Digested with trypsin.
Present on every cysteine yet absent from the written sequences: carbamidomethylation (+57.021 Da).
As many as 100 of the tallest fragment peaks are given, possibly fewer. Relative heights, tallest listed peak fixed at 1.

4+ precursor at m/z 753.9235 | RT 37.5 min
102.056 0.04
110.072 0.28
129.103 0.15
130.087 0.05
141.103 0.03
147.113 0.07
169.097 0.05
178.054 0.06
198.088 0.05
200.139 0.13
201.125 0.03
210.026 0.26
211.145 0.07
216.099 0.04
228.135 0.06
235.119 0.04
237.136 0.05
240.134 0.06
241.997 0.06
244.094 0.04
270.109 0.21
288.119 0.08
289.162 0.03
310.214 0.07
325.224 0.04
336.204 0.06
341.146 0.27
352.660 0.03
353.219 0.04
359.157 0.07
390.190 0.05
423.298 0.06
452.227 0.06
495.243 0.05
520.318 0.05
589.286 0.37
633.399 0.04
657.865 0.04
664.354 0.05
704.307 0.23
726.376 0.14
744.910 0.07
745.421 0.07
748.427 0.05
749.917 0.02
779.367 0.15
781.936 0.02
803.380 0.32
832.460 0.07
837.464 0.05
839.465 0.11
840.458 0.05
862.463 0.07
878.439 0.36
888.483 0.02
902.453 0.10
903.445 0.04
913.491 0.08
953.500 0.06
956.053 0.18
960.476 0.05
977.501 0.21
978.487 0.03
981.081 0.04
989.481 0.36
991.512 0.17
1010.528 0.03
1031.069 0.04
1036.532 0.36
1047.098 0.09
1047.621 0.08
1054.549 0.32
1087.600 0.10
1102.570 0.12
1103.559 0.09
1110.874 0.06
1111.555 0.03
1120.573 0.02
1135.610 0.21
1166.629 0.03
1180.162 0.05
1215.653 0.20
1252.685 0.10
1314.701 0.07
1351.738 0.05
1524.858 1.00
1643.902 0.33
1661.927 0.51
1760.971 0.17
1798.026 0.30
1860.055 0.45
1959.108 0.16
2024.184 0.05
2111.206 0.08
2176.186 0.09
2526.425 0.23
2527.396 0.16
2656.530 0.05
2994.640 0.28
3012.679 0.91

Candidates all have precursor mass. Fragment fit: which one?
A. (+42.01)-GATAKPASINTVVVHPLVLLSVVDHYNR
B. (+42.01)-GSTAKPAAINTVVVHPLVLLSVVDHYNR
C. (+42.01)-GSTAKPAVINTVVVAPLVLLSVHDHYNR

Answer: B, (+42.01)-GSTAKPAAINTVVVHPLVLLSVVDHYNR. Series b and y, matched ions: 30 for A, 33 for B and 9 for C.

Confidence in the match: very high, 99%
Labelled peaks: 289.16 y2; 452.23 y3; 589.29 y4; 704.31 y5; 352.66 y5^2; 803.38 y6; 902.45 y7; 989.48 y8; 495.24 y8^2; 1102.57 y9; 1215.65 y10; 1314.70 y11; 657.87 y11^2; 1524.86 y13; 1661.93 y14; 1760.97 y15; 1860.06 y16; 1959.11 y17; 1087.60 y19^2; 2526.43 y23; 288.12 b3; 359.16 b4; 726.38 b8; 839.47 b9; 953.50 b10; 1054.55 b11; 1252.69 b13; 1351.74 b14; 744.91 b15^2; 1798.03 b18; 956.05 b19^2; 2024.18 b20; 2111.21 b21; 1643.90 y14-H2O; 270.11 b3-H2O; 341.15 b4-H2O; 235.12 b5-H2O^2; 1036.53 b11-H2O; 1135.61 b12-H2O; 1047.10 b21-H2O^2; 1047.62 b21-NH3^2; 3012.68 p; 141.10 int(PA-CO); 169.10 int(PA); 198.09 int(NT-H2O); 200.14 int(AK); 201.13 int(TV); 211.15 int(PL); 216.10 int(NT); 228.14 int(IN); 237.14 int(VH); 240.13 int(PAA); 310.21 int(PLV); 336.20 int(VVH); 353.22 int(PAAI); 423.30 int(PLVL); 110.07 immonium H